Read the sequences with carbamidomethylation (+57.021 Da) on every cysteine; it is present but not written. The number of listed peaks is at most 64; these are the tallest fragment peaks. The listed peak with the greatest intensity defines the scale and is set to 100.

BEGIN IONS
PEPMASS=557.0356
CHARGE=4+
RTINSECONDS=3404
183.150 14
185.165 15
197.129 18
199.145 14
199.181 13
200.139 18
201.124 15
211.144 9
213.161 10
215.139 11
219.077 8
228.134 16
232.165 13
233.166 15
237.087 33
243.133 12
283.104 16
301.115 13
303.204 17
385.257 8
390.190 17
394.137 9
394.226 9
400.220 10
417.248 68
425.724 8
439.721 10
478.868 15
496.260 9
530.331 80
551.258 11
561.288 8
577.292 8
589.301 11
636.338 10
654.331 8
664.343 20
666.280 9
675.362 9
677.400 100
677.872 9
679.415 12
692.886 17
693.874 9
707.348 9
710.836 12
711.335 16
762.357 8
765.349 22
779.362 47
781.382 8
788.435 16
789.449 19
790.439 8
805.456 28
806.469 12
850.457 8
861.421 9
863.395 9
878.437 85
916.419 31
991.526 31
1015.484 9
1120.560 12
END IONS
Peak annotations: no ion series assigned
Peptide call: no confident match
Observed mass: 2224.113 Da

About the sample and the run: Organism of origin: Homo sapiens. Recorded for this sample: health: colorectal cancer. The sample was digested using trypsin. Fragmentation by HCD; spectra measured on Q Exactive.